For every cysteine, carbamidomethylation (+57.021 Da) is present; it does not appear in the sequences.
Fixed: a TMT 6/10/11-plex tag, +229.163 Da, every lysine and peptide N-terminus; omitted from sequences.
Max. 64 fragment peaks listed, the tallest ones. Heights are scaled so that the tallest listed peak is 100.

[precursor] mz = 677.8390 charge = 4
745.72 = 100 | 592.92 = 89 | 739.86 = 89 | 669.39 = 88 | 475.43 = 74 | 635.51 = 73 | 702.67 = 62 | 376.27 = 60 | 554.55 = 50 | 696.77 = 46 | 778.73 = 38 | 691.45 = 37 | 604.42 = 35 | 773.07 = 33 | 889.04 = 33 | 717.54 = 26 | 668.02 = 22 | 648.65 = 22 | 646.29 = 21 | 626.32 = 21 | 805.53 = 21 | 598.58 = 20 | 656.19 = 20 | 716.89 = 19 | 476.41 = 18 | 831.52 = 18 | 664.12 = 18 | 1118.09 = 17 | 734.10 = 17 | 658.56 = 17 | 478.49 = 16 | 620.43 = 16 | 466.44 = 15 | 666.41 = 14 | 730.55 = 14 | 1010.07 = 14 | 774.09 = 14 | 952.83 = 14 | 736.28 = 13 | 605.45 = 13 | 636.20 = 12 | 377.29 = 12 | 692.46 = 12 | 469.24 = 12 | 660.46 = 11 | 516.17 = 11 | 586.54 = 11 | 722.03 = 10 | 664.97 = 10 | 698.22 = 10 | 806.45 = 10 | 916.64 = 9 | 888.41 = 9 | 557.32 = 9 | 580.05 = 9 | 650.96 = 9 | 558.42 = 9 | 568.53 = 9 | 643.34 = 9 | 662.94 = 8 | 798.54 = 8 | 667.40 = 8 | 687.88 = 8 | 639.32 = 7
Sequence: RDISTEGFCHLDDQNSEVK (99%)
Monoisotopic mass: 2707.3277 Da
Mass error: -0.3 ppm
Backbone bonds with an ion: 10 of 18
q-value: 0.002
Measured neutral mass: 2707.327 Da
Fragment matches: 376.27 -> y1, 475.43 -> y2, 604.42 -> y3, 691.45 -> y4, 805.53 -> y5, 466.44 -> b6(2+), 648.65 -> b9(2+), 716.89 -> b10(2+), 554.55 -> b12(3+), 888.41 -> b13(2+), 592.92 -> b13(3+), 635.51 -> b14(3+), 702.67 -> b16(3+), 745.72 -> b17(3+), 778.73 -> b18(3+), 377.29 -> y1+i, 476.41 -> y2+i, 605.45 -> y3+i, 692.46 -> y4+i, 806.45 -> y5+i

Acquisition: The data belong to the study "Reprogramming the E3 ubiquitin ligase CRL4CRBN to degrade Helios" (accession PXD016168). The sample was taken from Homo sapiens. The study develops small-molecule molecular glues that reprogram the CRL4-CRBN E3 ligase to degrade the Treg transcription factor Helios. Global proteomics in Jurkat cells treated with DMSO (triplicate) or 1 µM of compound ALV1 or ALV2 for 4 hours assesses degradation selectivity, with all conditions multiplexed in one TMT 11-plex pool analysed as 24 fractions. Recorded for this sample: run type: fraction series; strain: Jurkat; material: cells; health: T-cell acute lymphoblastic leukemia cell line; time: 4 hours; tmt channels: vehicle (DMSO) x3, ALV1 1 µM, ALV2 1 µM; fraction: 12. Cleavage enzyme: trypsin. Instrument: Orbitrap Fusion Lumos; fragmentation: CID. MS2 resolution: low (0.5 m/z tolerance).